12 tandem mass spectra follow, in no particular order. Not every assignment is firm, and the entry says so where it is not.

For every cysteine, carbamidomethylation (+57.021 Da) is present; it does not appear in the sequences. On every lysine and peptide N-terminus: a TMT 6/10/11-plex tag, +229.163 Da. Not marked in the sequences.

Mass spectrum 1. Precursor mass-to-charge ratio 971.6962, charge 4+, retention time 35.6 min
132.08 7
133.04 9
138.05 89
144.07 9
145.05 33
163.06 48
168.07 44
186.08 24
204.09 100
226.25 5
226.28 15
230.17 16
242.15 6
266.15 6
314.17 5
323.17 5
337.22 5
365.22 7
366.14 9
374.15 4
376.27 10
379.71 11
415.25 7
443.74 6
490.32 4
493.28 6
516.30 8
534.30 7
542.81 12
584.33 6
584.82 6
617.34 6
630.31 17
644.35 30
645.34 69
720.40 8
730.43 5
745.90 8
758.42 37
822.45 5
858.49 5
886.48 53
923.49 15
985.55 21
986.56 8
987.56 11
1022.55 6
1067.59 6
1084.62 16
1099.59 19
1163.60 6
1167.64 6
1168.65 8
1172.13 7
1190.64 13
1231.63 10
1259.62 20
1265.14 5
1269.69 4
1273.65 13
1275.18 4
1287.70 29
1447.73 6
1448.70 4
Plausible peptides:
* GQTEIQVNCPPAVTEN(+1540.53)K, probability 0.90
Formula: C152[13C]8H265N27[15N]2O78S
Calculated mass: 3882.7591 Da
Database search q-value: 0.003
Labelled peaks:
mz,ion
133.04,imm(C(cam))
138.05,oxonium HexNAc fragment
144.07,oxonium HexNAc fragment
168.07,oxonium HexNAc-2H2O
186.08,oxonium HexNAc-H2O
204.09,oxonium HexNAc
230.17,cleaved tag
242.15,internal-IQ
266.15,internal-PPA
365.22,internal-PPAV
366.14,oxonium HexHexNAc
374.15,internal-VNC
376.27,y1
415.25,b2
490.32,y2
516.30,b3
534.30,y8-17^2+
542.81,y8^2+
617.34,a4
645.34,b4
720.40,y4
730.43,a5
758.42,b5
858.49,a6
886.48,b6
985.55,b7
987.56,y7
1067.59,y8-17
1084.62,y8
1099.59,b8
1172.13,Y0^2+
1231.63,a9
1259.62,b9
1273.65,Y1^2+

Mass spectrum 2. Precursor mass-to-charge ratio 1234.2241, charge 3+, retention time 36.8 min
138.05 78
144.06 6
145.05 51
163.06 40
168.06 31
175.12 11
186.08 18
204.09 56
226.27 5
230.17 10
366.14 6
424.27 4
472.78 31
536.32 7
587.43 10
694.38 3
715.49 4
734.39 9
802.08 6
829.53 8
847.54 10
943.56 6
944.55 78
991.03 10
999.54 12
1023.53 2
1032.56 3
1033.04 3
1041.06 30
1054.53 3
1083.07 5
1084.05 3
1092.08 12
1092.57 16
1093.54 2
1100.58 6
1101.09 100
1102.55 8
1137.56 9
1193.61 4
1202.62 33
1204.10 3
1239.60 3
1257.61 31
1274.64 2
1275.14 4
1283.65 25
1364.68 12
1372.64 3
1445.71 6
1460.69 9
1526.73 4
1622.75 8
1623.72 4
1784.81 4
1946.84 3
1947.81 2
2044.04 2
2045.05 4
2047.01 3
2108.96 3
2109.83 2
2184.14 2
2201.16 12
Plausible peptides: unidentified

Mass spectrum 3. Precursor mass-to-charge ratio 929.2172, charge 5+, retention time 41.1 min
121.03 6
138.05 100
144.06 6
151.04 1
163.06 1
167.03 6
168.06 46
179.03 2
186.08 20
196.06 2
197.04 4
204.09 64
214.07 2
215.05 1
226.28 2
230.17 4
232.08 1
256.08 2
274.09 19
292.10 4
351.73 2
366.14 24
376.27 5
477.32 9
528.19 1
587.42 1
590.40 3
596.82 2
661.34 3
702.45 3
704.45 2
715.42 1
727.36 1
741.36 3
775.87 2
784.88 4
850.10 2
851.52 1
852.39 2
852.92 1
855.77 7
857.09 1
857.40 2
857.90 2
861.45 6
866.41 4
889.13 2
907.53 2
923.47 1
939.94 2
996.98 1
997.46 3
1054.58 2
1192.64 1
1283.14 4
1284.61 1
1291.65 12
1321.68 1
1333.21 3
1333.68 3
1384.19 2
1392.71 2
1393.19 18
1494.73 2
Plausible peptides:
* KDTCTQECSYFNITK plus an N-glycan near 2060 Da; its composition is open, probability 0.90
Labelled peaks:
mz,ion
138.05,oxonium HexNAc fragment
144.06,oxonium HexNAc fragment
168.06,oxonium HexNAc-2H2O
186.08,oxonium HexNAc-H2O
204.09,oxonium HexNAc
230.17,cleaved tag
274.09,oxonium NeuAc-H2O
292.10,oxonium NeuAc
351.73,b2^2+
366.14,oxonium HexHexNAc
376.27,y1
477.32,y2
528.19,oxonium Hex2HexNAc
587.42,b1
590.40,y3
596.82,b6^2+
661.34,b7^2+
702.45,b2
704.45,y4
741.36,b8^2+
775.87,b9-18^2+
784.88,b9^2+
851.52,y5
857.40,b10-18^2+
857.90,b10-17^2+
861.45,Y0^3+
866.41,b10^2+
939.94,b11^2+
1192.64,b6
1291.65,Y0^2+
1321.68,b7
1393.19,Y1^2+
1494.73,Y2^2+

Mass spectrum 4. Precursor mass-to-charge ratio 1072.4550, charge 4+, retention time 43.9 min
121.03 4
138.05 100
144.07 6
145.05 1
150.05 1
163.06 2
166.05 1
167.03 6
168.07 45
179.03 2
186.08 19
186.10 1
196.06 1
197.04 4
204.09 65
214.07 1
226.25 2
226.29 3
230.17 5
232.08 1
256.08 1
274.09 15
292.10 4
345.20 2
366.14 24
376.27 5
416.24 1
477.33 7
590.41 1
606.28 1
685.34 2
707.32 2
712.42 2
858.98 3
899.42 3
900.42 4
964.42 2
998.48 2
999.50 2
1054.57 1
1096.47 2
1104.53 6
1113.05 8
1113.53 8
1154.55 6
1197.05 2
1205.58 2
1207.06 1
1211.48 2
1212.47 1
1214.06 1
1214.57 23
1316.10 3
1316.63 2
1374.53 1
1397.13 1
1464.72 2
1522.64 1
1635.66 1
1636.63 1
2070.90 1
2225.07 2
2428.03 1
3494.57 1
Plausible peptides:
* DTCTQECSYFNITK, glycosylated (about 2061 Da of glycan, composition uncertain), taking the precursor as the M+1 isotope peak, probability 0.90
Labelled peaks:
mz,ion
138.05,oxonium HexNAc fragment
144.07,oxonium HexNAc fragment
168.07,oxonium HexNAc-2H2O
186.08,oxonium HexNAc-H2O
204.09,oxonium HexNAc
230.17,cleaved tag
345.20,b1
366.14,oxonium HexHexNAc
376.27,y1
477.33,y2
590.41,y3
606.28,b3
707.32,b4
964.42,b6
1113.05,Y0^2+
1211.48,b8
1214.57,Y1^2+
1316.10,Y2^2+
1374.53,b9
1397.13,Y3^2+
1635.66,b11
2225.07,Y0

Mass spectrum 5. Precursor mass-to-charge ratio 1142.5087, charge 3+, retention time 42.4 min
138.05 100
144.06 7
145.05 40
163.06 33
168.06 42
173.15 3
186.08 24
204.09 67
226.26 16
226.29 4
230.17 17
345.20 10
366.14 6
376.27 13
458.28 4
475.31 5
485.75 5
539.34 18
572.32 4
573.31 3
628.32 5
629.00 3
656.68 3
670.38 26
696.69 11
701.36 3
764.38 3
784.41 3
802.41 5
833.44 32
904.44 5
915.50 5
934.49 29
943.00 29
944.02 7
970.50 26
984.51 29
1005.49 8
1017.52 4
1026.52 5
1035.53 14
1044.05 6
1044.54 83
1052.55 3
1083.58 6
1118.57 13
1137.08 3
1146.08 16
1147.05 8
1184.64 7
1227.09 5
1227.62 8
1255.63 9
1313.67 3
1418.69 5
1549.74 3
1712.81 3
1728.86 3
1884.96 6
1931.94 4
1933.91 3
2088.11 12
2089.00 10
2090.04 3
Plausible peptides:
* DLN(+1540.53)ETIHYMYK, probability 0.90
Formula: C138[13C]8H231N19[15N]2O69S
Calculated mass: 3424.5142 Da
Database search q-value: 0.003
Labelled peaks:
mz,ion
138.05,oxonium HexNAc fragment
144.06,oxonium HexNAc fragment
168.06,oxonium HexNAc-2H2O
186.08,oxonium HexNAc-H2O
204.09,oxonium HexNAc
230.17,cleaved tag
345.20,b1
366.14,oxonium HexHexNAc
376.27,y1
458.28,b2
485.75,y5^2+
539.34,y2
572.32,b3
629.00,Y0^3+
670.38,y3
696.69,Y1^3+
701.36,b4
764.38,Y2^3+
784.41,b5-18
802.41,b5
833.44,y4
915.50,b6
943.00,Y0^2+
970.50,y5
1035.53,b7-17
1044.54,Y1^2+
1052.55,b7
1083.58,y6
1146.08,Y2^2+
1184.64,y7
1227.09,Y3^2+
1313.67,y8
1884.96,Y0

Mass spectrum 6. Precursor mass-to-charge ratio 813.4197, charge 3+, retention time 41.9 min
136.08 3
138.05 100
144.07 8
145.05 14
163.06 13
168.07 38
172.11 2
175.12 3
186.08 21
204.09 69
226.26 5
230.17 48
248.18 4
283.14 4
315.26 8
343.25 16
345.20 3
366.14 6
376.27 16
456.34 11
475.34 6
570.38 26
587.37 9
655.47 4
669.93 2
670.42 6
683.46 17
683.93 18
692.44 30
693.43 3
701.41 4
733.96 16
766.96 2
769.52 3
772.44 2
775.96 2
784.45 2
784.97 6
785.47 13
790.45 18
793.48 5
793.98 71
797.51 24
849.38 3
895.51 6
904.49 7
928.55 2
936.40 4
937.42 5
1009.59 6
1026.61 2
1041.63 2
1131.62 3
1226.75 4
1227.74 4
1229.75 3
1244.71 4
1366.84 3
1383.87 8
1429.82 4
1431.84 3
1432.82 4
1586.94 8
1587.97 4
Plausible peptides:
* LLNINPN(+1054.37)K, probability 0.90
Formula: C97[13C]8H178N16[15N]2O46
Calculated mass: 2437.2352 Da
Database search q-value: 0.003
Labelled peaks:
mz,ion
138.05,oxonium HexNAc fragment
144.07,oxonium HexNAc fragment
168.07,oxonium HexNAc-2H2O
186.08,oxonium HexNAc-H2O
204.09,oxonium HexNAc
230.17,cleaved tag
315.26,a1
343.25,b1
366.14,oxonium HexHexNAc
376.27,y1
456.34,b2
570.38,b3
587.37,y3
655.47,a4
683.46,b4
692.44,Y0^2+
701.41,y4
793.98,Y1^2+
797.51,b5
895.51,Y2^2+
928.55,y6
1041.63,y7
1383.87,Y0
1586.94,Y1

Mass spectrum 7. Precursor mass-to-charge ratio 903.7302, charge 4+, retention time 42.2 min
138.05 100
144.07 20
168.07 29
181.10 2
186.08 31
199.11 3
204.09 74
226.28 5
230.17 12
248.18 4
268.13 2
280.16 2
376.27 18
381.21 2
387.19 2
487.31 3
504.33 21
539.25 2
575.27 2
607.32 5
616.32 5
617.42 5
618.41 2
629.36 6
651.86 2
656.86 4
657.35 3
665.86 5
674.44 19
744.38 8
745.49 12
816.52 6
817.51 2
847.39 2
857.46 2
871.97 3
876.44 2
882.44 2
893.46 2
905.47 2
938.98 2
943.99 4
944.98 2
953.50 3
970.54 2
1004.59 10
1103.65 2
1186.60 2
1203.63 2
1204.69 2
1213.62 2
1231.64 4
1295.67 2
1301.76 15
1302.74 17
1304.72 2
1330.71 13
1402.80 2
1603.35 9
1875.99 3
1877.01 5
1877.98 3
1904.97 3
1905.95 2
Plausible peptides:
* RQDDLISSSVPSTTSTPTVTSAAGLQK plus O-linked sugar of composition HexNAc2 (+406.159 Da), site not determined, probability 0.90
Labelled peaks:
mz,ion
138.05,oxonium HexNAc fragment
144.07,oxonium HexNAc fragment
168.07,oxonium HexNAc-2H2O
181.10,internal-TP-18
186.08,oxonium HexNAc-H2O
199.11,internal-TP
204.09,oxonium HexNAc
230.17,cleaved tag
376.27,y1
387.19,internal-PSTT
487.31,y2-17
504.33,y2
575.27,internal-PSTTST
607.32,b9-18^2+
616.32,b9^2+
617.42,y3
629.36,b3
656.86,b10-18^2+
657.35,b10-17^2+
665.86,b10^2+
674.44,y4
744.38,b4
816.52,y6
857.46,b5
893.46,b15-18^2+
943.99,b16-18^2+
970.54,b6
1004.59,y8
1103.65,y9
1186.60,b21-18^2+
1204.69,y10
1213.62,b9-18
1231.64,b9
1301.76,y11
1330.71,b10
1402.80,y12
1603.35,Y0^2+
1875.99,y17
1877.01,y17 iso1
1904.97,b16

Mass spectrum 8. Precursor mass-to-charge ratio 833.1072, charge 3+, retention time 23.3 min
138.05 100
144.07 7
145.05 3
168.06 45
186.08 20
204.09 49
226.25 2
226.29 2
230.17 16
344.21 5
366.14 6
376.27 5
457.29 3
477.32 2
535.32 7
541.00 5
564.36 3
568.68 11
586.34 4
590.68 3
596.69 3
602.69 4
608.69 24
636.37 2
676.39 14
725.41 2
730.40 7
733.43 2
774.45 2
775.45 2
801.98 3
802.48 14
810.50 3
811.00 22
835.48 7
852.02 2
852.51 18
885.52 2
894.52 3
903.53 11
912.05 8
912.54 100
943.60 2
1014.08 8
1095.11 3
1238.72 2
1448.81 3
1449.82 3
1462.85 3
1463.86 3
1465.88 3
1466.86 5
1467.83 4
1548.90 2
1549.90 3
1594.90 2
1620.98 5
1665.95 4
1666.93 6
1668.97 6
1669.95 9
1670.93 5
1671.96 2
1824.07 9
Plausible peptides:
* NLEKN(+876.32)STK, probability 0.90
Formula: C96[13C]12H184N17[15N]3O45
Calculated mass: 2496.3038 Da
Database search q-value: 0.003
Labelled peaks:
mz,ion
138.05,oxonium HexNAc fragment
144.07,oxonium HexNAc fragment
168.06,oxonium HexNAc-2H2O
186.08,oxonium HexNAc-H2O
204.09,oxonium HexNAc
230.17,cleaved tag
344.21,b1
366.14,oxonium HexHexNAc
376.27,y1
457.29,b2
477.32,y2
541.00,Y0^3+
564.36,y3
586.34,b3
608.69,Y1^3+
676.39,Y2^3+
730.40,Y3^3+
811.00,Y0^2+
912.54,Y1^2+
943.60,b4
1014.08,Y2^2+
1095.11,Y3^2+
1620.98,Y0
1824.07,Y1

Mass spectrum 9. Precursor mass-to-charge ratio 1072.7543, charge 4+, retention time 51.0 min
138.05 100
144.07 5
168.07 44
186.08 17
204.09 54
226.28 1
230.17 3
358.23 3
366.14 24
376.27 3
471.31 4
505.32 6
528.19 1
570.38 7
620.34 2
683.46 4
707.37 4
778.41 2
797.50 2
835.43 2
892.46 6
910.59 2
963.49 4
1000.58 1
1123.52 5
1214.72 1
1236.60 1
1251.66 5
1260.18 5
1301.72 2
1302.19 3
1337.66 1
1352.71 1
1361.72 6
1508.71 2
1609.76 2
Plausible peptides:
* QLVLNLTGNTLCAGGASDEK with an N-glycan of about 1769 Da, composition not settled, probability 0.90
Labelled peaks:
mz,ion
138.05,oxonium HexNAc fragment
144.07,oxonium HexNAc fragment
168.07,oxonium HexNAc-2H2O
186.08,oxonium HexNAc-H2O
204.09,oxonium HexNAc
230.17,cleaved tag
358.23,b1
366.14,oxonium HexHexNAc
376.27,y1
471.31,b2
505.32,y2
528.19,oxonium Hex2HexNAc
570.38,b3
620.34,y3
683.46,b4
707.37,y4
778.41,y5
797.50,b5
835.43,y6
892.46,y7
910.59,b6
963.49,y8
1123.52,y9
1236.60,y10
1260.18,Y0^2+
1337.66,y11
1361.72,Y1^2+
1508.71,y13
1609.76,y14

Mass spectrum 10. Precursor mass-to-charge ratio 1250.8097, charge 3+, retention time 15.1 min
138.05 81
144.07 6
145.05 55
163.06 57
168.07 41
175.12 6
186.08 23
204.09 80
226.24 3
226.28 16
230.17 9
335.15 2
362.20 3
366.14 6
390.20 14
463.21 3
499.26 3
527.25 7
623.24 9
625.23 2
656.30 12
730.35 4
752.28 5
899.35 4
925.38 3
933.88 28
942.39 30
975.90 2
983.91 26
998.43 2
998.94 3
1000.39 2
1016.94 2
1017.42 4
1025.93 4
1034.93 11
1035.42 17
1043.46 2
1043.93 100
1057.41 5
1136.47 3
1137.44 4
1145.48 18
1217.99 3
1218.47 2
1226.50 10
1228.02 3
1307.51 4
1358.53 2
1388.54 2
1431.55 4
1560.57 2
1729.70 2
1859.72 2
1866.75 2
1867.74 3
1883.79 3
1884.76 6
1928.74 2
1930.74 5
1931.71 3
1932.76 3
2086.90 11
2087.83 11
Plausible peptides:
* CHEGN(+1864.63)GTFECGACR at M+2, probability 0.90
Formula: C141[13C]4H231N26[15N]O81S3
Calculated mass: 3747.4053 Da
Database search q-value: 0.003
Labelled peaks:
mz,ion
138.05,oxonium HexNAc fragment
144.07,oxonium HexNAc fragment
168.07,oxonium HexNAc-2H2O
175.12,y1
186.08,oxonium HexNAc-H2O
204.09,oxonium HexNAc
230.17,cleaved tag
335.15,y2
362.20,a1
366.14,oxonium HexHexNAc
390.20,b1
463.21,y4
499.26,a2
527.25,b2
623.24,y5
656.30,b3
752.28,y6
899.35,y7
942.39,Y0^2+
1000.39,y8
1043.93,Y1^2+
1057.41,y9
1145.48,Y2^2+
1226.50,Y3^2+
1307.51,Y4^2+
1388.54,Y5^2+
1883.79,Y0
2086.90,Y1

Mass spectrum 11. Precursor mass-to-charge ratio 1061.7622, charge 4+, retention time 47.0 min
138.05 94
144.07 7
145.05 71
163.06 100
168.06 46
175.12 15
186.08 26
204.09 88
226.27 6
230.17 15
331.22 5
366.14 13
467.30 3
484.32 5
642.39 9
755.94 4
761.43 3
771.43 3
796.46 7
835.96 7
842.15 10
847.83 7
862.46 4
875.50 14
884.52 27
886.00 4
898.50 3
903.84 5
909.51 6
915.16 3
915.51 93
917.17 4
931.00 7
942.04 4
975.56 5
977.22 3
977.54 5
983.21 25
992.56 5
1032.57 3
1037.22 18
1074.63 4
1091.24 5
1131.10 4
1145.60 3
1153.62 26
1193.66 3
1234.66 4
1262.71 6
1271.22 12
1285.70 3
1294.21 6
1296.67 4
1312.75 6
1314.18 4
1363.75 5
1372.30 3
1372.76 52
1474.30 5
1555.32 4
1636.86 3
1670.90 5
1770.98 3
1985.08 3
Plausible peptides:
* TN(+1702.58)ITLVCKPGDLESAPVLR, probability 0.90
Formula: C170[13C]8H301N29[15N]2O83S
Calculated mass: 4243.0215 Da
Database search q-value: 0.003
Labelled peaks:
mz,ion
138.05,oxonium HexNAc fragment
144.07,oxonium HexNAc fragment
168.06,oxonium HexNAc-2H2O
175.12,y1
186.08,oxonium HexNAc-H2O
204.09,oxonium HexNAc
230.17,cleaved tag
331.22,b1
366.14,oxonium HexHexNAc
467.30,y4-17
484.32,y4
642.39,y6
755.94,y12^2+
771.43,y7
835.96,y13^2+
847.83,Y0^3+
884.52,y8
915.51,Y1^3+
942.04,y15^2+
983.21,Y2^3+
992.56,y16^2+
1037.22,Y3^3+
1091.24,Y4^3+
1153.62,y11
1271.22,Y0^2+
1372.76,Y1^2+
1474.30,Y2^2+
1555.32,Y3^2+
1670.90,y13

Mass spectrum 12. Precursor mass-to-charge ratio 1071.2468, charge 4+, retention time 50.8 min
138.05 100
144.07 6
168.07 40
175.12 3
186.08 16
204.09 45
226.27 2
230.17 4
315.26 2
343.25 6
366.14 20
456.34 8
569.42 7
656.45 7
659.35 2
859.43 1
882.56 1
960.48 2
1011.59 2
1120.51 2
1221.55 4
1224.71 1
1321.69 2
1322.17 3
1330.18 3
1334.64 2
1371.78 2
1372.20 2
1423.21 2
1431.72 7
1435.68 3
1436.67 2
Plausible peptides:
* IIISPEEN(+1622.58)VTLTCTAENQLER, probability 0.90
Formula: C172[13C]4H294N33[15N]O85S
Calculated mass: 4280.9553 Da
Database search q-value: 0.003
Labelled peaks:
mz,ion
138.05,oxonium HexNAc fragment
144.07,oxonium HexNAc fragment
168.07,oxonium HexNAc-2H2O
175.12,y1
186.08,oxonium HexNAc-H2O
204.09,oxonium HexNAc
230.17,cleaved tag
315.26,a1
343.25,b1
366.14,oxonium HexHexNAc
456.34,b2
569.42,b3
656.45,b4
659.35,y5
859.43,y7
882.56,b6
960.48,y8
1011.59,b7
1120.51,y9
1221.55,y10
1224.71,b9
1330.18,Y0^2+
1334.64,y11
1431.72,Y1^2+
1435.68,y12

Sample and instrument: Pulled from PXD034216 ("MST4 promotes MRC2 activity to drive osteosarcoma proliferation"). This sample is of Homo sapiens origin. Sample details: strain: SaOS-2; material: osteosarcoma cells; tmt mix: MST4 overexpression and empty vector control, three replicates each. The peptides come from proteins digested with trypsin. MS2 spectra: HCD, acquired on Orbitrap Fusion.